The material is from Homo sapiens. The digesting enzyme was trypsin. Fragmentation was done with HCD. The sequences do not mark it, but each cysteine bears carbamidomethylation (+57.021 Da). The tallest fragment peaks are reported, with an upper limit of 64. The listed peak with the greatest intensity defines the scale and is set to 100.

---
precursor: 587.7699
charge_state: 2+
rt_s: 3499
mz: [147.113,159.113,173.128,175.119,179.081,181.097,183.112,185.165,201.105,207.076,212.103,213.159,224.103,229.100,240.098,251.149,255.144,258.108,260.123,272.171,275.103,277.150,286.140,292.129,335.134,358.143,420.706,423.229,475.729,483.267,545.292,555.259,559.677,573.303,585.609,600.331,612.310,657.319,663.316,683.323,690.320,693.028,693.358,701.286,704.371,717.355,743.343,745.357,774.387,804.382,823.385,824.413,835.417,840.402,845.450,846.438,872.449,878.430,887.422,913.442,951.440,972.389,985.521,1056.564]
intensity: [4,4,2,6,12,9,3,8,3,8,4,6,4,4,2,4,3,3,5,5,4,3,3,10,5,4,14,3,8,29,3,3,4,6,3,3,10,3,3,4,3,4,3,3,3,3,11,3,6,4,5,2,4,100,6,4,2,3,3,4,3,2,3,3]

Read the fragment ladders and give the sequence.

With a charge of 2+, the precursor at m/z 587.7699 amounts to 1173.525 Da as a neutral molecule.

y series from the C-terminal end, starting value H2O + H+ (19.018):
y1 175.119: +156.101 = R
y2 272.171: +97.052 = P
y4 483.267: +211.096 = perhaps N + P (order unknown)
y5 612.310: +129.043 = E
y6 743.343: +131.033 = M
y7 840.402: +97.059 = P
The gap from the last y ion to the whole peptide (MH+) is 334.13, which corresponds to a gap that this step does not resolve

b ladder (N-terminus first), start = proton (1.007):
b1 207.076: +206.069 = Y with the terminal +43.01
b2 335.134: +128.058 = Q

What the steps support is [Carbamyl]-YQPME(211.096 Da)PR; they leave the rest open.

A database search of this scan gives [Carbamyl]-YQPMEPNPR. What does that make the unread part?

Gap 211.096 -> PN (211.096)
Total: 1173.524 Da calculated, 1173.525 Da from the precursor.

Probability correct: 99%
Peak identities: 175.119 y1, 179.081 a1, 201.105 int PM-CO, 207.076 b1, 212.103 int PN, 229.100 int PM, 255.144 y2-NH3, 272.171 y2, 335.134 b2, 358.143 int PME, 420.706 y7^2, 475.729 y8-H2O^2, 483.267 y4, 612.310 y5, 743.343 y6, 840.402 y7, 951.440 y8-NH3